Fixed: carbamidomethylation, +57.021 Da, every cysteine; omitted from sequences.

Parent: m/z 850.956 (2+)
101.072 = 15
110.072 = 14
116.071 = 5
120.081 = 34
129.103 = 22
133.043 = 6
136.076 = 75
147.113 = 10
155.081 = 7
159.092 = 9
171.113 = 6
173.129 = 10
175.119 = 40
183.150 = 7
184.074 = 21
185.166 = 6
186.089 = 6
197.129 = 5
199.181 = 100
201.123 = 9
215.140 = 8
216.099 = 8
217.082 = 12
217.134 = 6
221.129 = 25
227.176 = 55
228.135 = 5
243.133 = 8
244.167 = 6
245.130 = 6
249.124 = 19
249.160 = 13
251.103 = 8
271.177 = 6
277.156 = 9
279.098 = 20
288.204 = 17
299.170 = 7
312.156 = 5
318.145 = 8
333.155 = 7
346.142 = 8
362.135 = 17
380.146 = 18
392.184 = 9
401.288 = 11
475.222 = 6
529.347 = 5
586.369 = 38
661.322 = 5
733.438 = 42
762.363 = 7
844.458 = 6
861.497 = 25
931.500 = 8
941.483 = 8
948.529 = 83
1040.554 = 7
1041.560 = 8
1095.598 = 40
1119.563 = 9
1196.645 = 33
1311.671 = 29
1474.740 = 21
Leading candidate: ILYDTFSQFGQILR
How sure: firm, 99%
PTMs: none
Calculated mass: 1699.8934 Da
Matched intensity: 77%
Bond coverage: 12 of 13
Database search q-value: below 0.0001
Organism: Neurospora crassa
Neutral mass: 1699.897 Da
Interpreted peaks: {"Q immonium": 101.072, "F immonium": 120.081, "Y immonium": 136.076, "y1": 175.119, "internal GQ": 186.089, "a2": 199.181, "internal SQ": 216.099, "internal DT": 217.082, "internal TF-28": 221.129, "b2": 227.176, "internal TF": 249.124, "internal LY-28": 249.160, "internal YD-28": 251.103, "y2-17": 271.177, "internal LY": 277.156, "internal YD": 279.098, "y2": 288.204, "internal GQI": 299.170, "internal QFG": 333.155, "internal YDT-18": 362.135, "internal YDT": 380.146, "internal LYD": 392.184, "y3": 401.288, "y4": 529.347, "y5": 586.369, "y6": 733.438, "y7": 861.497, "y8-17": 931.500, "y8": 948.529, "y9": 1095.598, "y10": 1196.645, "y11": 1311.671, "y12": 1474.740}

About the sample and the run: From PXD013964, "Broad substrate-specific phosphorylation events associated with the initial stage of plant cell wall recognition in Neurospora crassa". The sample was prepared from Neurospora crassa. Sample details: strain: FGSC 2489; genotype: wild type; medium: Vogel's salts, pre-grown on 2% sucrose; treatment: cellobiose; dose: 0.5%; time: 2 minute. Cleavage enzyme: trypsin. For these measurements the instrument was Q Exactive.